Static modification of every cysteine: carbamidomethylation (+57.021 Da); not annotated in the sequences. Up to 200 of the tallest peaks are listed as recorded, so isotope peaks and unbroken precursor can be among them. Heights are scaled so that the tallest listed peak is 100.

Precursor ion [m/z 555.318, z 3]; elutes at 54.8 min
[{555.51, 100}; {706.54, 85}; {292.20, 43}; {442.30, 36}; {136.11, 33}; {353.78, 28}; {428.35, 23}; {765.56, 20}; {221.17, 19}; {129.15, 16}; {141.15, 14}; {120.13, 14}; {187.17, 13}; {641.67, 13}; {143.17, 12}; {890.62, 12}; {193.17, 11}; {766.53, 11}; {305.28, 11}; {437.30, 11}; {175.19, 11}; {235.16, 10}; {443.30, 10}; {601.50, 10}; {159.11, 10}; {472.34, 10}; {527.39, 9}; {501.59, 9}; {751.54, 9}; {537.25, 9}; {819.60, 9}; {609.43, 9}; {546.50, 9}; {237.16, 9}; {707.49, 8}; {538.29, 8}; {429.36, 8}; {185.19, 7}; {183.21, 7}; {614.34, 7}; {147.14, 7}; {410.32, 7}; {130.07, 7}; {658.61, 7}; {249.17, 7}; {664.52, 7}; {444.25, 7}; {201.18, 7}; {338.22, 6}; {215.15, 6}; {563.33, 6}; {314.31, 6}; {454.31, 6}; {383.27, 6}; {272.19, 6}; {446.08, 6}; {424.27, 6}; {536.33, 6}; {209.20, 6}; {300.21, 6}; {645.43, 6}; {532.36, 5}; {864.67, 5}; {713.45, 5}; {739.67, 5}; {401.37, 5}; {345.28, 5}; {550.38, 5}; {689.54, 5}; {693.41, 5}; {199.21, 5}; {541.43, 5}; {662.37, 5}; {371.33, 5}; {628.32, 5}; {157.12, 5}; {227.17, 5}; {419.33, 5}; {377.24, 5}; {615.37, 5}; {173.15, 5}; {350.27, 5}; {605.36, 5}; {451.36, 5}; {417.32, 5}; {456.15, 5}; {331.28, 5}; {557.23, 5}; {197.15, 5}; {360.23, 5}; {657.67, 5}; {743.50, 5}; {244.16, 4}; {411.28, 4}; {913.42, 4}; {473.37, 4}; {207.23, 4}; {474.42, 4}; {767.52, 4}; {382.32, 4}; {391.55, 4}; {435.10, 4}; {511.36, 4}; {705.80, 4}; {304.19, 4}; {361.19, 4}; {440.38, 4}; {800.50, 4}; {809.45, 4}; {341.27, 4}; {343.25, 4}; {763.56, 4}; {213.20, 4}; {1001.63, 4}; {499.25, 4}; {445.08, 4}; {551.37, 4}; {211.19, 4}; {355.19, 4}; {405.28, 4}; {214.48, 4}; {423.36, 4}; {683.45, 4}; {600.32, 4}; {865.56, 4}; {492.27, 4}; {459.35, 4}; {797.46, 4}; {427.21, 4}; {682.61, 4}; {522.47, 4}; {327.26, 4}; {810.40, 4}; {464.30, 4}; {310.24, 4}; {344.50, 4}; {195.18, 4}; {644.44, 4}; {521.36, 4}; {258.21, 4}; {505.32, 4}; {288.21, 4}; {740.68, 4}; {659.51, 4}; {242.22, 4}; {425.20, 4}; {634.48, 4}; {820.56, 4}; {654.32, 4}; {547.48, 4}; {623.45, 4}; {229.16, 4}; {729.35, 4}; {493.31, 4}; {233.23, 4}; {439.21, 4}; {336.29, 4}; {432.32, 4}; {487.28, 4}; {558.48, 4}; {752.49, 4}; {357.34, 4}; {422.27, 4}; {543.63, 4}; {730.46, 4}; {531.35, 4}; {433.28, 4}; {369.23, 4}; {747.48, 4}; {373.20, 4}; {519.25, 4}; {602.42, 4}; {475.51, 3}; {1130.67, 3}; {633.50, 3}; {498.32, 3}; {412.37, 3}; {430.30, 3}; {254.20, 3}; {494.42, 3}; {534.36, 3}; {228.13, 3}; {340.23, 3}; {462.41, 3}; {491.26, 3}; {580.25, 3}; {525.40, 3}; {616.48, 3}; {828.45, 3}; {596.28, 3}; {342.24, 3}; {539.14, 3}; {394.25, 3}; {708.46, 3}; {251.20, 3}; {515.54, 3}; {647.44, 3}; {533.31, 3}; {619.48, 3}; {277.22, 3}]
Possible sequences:
- ADYITVHVPLIPPTK (0.99)
Monoisotopic mass: 1662.9345 Da; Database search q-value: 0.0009; Order taken from the database: A1-D2, T5-V6, P9-I11, P13-T14
Annotated peaks: 129.15 y1-H2O | 136.11 imm Y | 147.14 y1 | 159.11 a2 | 187.17 b2 | 345.28 y3 | 350.27 b3 | 442.30 y4 | 443.30 y4 M+1 | 501.59 y9^2 | 546.50 b10-H2O^2 or b5-H2O | 601.50 y11^2 | 765.56 y7 | 766.53 y7 M+1 | 800.50 b7 | 864.67 y8 | 1001.63 y9

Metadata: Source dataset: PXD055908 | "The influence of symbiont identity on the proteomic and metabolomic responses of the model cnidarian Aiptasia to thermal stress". Derived from Exaiptasia diaphana. Conditions of this sample: material: host tissue fraction (symbionts removed). Proteolysis: trypsin. Fragmentation by HCD; spectra measured on Orbitrap Fusion Lumos. The fragment scans are low resolution (about ±0.5 m/z).